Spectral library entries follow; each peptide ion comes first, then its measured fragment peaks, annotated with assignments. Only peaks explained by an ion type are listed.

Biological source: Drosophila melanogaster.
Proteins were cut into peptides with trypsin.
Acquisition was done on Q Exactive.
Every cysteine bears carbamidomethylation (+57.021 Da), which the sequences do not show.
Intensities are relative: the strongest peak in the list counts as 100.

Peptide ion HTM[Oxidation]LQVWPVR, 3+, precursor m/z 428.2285
peak(101.070, 7.5) <Q immonium> / peak(110.072, 28.0) <H immonium>
peak(159.092, 76.9) <W immonium> / peak(169.133, 6.4) <int(PV-CO)>
peak(175.119, 57.0) <y1> / peak(186.123, 3.8) <y3 2+>
peak(197.128, 3.6) <int(PV)> / peak(239.113, 4.6) <b2>
peak(314.151, 5.2) <b5 2+> / peak(371.240, 100.0) <y3>
peak(386.148, 24.0) <b3> / peak(499.234, 17.5) <b4>
peak(557.320, 59.3) <y4> / peak(627.291, 15.3) <b5>
peak(656.384, 18.2) <y5> / peak(726.358, 10.4) <b6>
Match probability: 99%

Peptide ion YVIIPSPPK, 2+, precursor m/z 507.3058
peak(129.102, 7.0) <y1-H2O> / peak(130.086, 2.4) <y1-NH3>
peak(136.076, 80.4) <Y immonium> / peak(147.113, 7.5) <y1>
peak(167.082, 1.5) <int(PS-H2O)> / peak(185.093, 1.6) <int(PS)>
peak(199.180, 8.1) <int(II-CO)> / peak(227.176, 3.3) <int(II)>
peak(235.144, 100.0) <a2> / peak(244.165, 11.9) <y2>
peak(263.138, 48.2) <b2> / peak(282.145, 1.8) <int(PSP)>
peak(323.208, 6.4) <y3-H2O> / peak(341.218, 88.8) <y3>
peak(376.223, 11.2) <b3> / peak(428.249, 8.6) <y4>
peak(525.302, 59.6) <y5> / peak(638.383, 26.0) <y6>
peak(751.474, 49.8) <y7>
Match probability: 99%